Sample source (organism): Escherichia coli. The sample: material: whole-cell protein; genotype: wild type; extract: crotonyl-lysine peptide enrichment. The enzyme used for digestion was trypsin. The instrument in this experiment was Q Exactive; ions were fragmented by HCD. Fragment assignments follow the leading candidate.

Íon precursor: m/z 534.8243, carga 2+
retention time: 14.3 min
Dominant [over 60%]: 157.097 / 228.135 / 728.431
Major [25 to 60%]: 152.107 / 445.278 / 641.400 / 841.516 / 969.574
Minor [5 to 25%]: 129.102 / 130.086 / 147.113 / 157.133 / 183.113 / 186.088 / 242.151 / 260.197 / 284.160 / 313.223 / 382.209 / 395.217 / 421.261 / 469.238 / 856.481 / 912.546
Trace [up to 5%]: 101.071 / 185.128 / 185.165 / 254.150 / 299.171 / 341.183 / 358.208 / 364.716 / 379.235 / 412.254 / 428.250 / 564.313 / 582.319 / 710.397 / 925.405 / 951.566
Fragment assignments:
  728.431 y6
  157.097 b2
  228.135 b3
  969.574 y9
  445.278 y4
  841.516 y7
  641.400 y5
  157.133 int AL-CO
  129.102 a2
  912.546 y8
  147.113 y1
  260.197 y2
  421.261 y7^2
  284.160 int SK(cr)
  469.238 int SK(cr)GQ
  130.086 y1-NH3
  186.088 int GQ
  382.209 int K(cr)GQ
  242.151 int QL
  101.071 imm. Q
  364.716 y6^2
  185.128 int AL
  254.150 int K(cr)G
  299.171 int GQL
  951.566 y9-H2O
  341.183 int SK(cr)G
  412.254 y7-H2O^2
  428.250 b5
Possible sequences:
#1 VGALSK(cr)GQLK: secure, 99%
Formula: C48H85N13O14
Monoisotopic mass: 1067.6339 Da
Mass error: +0.1 ppm
Matched intensity: 85%
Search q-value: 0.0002
From protein: Thioredoxin 1 (trxA, P0AA27)
Location: 92-101
Taxon: Escherichia coli
Observed mass: 1067.634 Da
Residues the ladder does not order: G7-Q8